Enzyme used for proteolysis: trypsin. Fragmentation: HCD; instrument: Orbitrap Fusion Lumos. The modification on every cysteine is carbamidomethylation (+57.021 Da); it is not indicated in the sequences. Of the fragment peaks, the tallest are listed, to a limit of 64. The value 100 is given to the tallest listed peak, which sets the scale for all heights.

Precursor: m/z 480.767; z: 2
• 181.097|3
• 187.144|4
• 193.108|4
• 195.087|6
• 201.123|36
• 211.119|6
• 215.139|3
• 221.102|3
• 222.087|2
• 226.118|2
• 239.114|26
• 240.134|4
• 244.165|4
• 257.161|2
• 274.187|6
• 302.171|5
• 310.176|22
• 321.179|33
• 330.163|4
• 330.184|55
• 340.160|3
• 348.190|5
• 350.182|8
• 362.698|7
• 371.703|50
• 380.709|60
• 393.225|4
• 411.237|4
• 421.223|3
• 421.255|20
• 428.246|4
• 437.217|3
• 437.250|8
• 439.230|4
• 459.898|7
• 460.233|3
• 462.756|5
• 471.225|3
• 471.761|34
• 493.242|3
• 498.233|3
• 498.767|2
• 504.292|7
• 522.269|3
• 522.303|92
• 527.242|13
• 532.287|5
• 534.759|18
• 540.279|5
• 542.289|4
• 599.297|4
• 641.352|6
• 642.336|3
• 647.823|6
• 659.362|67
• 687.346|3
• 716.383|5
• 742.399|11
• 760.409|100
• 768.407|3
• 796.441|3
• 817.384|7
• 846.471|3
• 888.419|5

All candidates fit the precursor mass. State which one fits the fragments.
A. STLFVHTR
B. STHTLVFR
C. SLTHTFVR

Candidate C, SLTHTFVR. Ion matches (b and y): 4 for A, 3 for B and 13 for C.

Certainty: 0.99
Fragment assignments: y2 (274.187), y3 (421.255), y4 (522.303), y5 (659.362), y5^2+ (330.184), y6 (760.409), y6^2+ (380.709), y7^2+ (437.250), b2 (201.123), b3 (302.171), b4 (439.230), b5 (540.279), b6 (687.346), y2-NH3 (257.161), y4-H2O (504.292), y5-H2O (641.352), y5-NH3 (642.336), y5-H2O^2+ (321.179), y6-H2O (742.399), y6-H2O^2+ (371.703), y7-H2O^2+ (428.246), b4-H2O (421.223), b5-H2O (522.269), b7-H2O (768.407), a4 (411.237), parent-H2O^2+ (471.761), int LT-CO (187.144), int TH-CO (211.119), int LT (215.139), int TH-H2O (221.102), int TH (239.114), int THT (340.160), int TFV (348.190)